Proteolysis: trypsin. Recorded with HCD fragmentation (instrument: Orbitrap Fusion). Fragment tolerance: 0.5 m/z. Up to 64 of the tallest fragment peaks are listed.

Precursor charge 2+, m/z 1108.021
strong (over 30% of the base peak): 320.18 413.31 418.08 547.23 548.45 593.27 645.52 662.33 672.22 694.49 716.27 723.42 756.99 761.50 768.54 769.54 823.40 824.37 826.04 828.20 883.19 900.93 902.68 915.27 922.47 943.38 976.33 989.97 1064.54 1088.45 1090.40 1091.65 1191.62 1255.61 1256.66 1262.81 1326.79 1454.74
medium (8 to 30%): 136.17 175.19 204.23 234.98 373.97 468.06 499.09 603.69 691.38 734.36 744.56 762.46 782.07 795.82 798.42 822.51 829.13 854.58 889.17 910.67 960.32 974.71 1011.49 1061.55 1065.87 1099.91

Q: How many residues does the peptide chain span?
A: It has 20 residues.

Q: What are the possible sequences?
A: VYGLDNVQAGEM[Oxidation]VEFESGVR (0.99)

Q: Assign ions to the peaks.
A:
* 175.19 = y1
* 418.08 = y4
* 547.23 = y5
* 694.49 = y6
* 823.40 = y7
* 922.47 = y8
* 1255.61 = y11
* 1326.79 = y12
* 1454.74 = y13
* 320.18 = b3
* 662.33 = b6
* 761.50 = b7
* 960.32 = b9
* 744.56 = b7-NH3
* 234.98 = a2
* 1099.91 = precursor-NH3(2+)
* 136.17 = Y immonium
* 1256.66 = y11 isotope

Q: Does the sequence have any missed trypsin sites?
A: No missed sites.